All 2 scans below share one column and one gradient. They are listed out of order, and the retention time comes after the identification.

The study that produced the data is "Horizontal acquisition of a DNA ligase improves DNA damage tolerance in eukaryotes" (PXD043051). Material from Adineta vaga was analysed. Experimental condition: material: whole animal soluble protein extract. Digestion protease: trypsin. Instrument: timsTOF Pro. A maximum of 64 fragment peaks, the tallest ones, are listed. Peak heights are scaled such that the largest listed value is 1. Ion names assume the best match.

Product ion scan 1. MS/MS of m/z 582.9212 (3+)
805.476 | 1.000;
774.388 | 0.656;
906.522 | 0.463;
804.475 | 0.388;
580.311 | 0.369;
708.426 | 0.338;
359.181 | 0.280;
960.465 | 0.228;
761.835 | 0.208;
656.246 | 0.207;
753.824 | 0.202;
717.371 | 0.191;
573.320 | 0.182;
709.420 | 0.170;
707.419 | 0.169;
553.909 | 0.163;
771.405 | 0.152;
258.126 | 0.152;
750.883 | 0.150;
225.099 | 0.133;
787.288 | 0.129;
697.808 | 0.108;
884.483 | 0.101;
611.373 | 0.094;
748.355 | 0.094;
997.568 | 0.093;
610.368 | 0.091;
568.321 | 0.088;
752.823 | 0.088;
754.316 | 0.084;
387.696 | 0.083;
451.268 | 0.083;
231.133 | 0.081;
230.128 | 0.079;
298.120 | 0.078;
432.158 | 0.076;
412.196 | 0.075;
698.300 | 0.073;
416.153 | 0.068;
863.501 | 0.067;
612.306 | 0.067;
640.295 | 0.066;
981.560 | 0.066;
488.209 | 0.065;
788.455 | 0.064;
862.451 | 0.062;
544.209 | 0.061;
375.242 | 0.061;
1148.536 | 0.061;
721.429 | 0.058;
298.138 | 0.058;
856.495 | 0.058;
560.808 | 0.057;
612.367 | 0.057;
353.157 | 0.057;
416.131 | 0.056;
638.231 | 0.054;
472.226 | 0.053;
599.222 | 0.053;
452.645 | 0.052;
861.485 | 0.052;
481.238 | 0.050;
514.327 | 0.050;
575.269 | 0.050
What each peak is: 451.268 -> y3 +YIR, 580.311 -> y4 +E, 717.371 -> y5 +H, 774.388 -> y6 +G, 387.696 -> y6(2+), 960.465 -> y7 +W, 1148.536 -> y9 +GM, 640.295 -> y10(2+) +M, 697.808 -> y11(2+) +D, 761.835 -> y12(2+) +Q, 553.909 -> y13(3+) +H, 225.099 -> b2 +SH, 353.157 -> b3 +Q, 599.222 -> b5 +DM, 656.246 -> b6 +G, 787.288 -> b7 +M, 472.226 -> y7-NH3(2+), 752.823 -> y12-H2O(2+), 638.231 -> b6-H2O, 432.158 -> int. QDMG
Possible sequences:
1. SHQDMGMWGHEYIR [near certain, 99%]
Retention time: 36.3 min

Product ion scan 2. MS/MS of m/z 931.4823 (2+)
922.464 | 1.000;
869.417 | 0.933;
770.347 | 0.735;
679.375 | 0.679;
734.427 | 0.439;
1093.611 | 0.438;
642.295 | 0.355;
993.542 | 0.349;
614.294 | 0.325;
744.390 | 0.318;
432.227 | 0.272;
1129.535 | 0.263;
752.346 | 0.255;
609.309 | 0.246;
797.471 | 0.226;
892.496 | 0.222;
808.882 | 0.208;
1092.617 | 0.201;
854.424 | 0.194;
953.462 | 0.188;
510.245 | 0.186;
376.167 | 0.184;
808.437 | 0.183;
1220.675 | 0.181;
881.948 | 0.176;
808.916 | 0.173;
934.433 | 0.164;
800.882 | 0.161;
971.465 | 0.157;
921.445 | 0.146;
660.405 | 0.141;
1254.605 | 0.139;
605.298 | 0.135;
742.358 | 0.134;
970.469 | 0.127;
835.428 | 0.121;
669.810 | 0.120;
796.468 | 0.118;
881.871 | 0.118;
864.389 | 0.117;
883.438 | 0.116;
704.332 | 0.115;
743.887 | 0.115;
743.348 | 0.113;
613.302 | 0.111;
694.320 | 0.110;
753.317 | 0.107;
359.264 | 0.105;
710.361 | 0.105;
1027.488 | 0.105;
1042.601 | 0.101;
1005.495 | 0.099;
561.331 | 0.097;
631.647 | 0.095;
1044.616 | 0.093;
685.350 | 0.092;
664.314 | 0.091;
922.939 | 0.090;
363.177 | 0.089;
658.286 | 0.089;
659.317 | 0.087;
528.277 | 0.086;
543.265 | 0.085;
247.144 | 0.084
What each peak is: 359.264 -> y3 +IVK, 734.427 -> y6 +PMF, 892.496 -> y8 +GT, 993.542 -> y9 +T, 1092.617 -> y10 +V, 1220.675 -> y11 +Q, 679.375 -> y12(2+) +H, 743.887 -> y13(2+) +E, 881.948 -> y15(2+) +FE, 247.144 -> b2 +VF, 642.295 -> b5 +EEH, 770.347 -> b6 +Q, 869.417 -> b7 +V, 970.469 -> b8 +T, 1027.488 -> b9 +G, 613.302 -> b11(2+) +TP, 752.346 -> b13(2+) +MF, 808.882 -> b14(2+) +I, 753.317 -> b6-NH3, 669.810 -> b12-H2O(2+), 743.348 -> b13-H2O(2+), 614.294 -> a5, 742.358 -> a6, 922.464 -> precursor-H2O(2+), 376.167 -> int. PMF
Possible sequences:
1. VFEEHQVTGTPMFIVK [near certain, 99%]
Retention time: 49.3 min